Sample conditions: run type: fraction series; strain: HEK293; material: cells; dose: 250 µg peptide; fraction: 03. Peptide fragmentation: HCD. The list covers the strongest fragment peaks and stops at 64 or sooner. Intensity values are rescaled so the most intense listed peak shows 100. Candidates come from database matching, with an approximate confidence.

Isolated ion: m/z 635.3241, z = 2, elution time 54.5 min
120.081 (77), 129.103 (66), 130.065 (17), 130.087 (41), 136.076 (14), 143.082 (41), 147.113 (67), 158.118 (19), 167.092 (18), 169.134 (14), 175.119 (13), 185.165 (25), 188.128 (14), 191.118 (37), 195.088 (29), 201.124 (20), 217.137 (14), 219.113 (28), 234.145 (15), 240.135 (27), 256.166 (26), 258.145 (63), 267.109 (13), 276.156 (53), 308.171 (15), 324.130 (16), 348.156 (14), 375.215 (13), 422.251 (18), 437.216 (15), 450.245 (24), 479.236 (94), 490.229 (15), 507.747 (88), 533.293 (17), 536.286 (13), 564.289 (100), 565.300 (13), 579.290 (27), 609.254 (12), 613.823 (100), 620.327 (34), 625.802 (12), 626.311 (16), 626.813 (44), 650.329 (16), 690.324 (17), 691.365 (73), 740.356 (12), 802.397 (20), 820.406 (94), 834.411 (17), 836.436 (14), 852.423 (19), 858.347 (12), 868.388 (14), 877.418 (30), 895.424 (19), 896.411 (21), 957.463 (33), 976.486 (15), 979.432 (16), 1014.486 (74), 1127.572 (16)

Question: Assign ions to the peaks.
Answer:
129.103,y1-H2O
130.087,y1-NH3
143.082,b1
147.113,y1
167.092,int GH-CO
195.088,int GH
201.124,int TV
256.166,b2
258.145,y2-H2O
267.109,int HE
276.156,y2
308.171,int LGH
324.130,int GHE
422.251,a4
437.216,int LGHE
450.245,b4
479.236,y9 2+
507.747,y10 2+
533.293,y5
564.289,y11 2+
579.290,b5
620.327,y6
626.813,p-NH3 2+
650.329,b6
691.365,y7
802.397,y8-H2O
820.406,y8
877.418,b9-H2O
895.424,b9
957.463,y9
976.486,b10-H2O
1014.486,y10
1127.572,y11

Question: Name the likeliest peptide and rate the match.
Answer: [Carbamyl]-VLGHEASGTVEK (confidence 99%)

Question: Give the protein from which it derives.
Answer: Sorbitol dehydrogenase (SORD, Q00796), residues 67 to 78.

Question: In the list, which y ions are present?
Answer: y1, y2, y5, y6, y7, y8, y9, y10 and y11.

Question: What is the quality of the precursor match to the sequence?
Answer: The error is -1.9 ppm relative to the theoretical m/z of 635.3253.

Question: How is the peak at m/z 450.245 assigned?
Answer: You are looking at b4 at m/z 450.245, which corresponds to the first 4 residues (VLGH), charge 1+.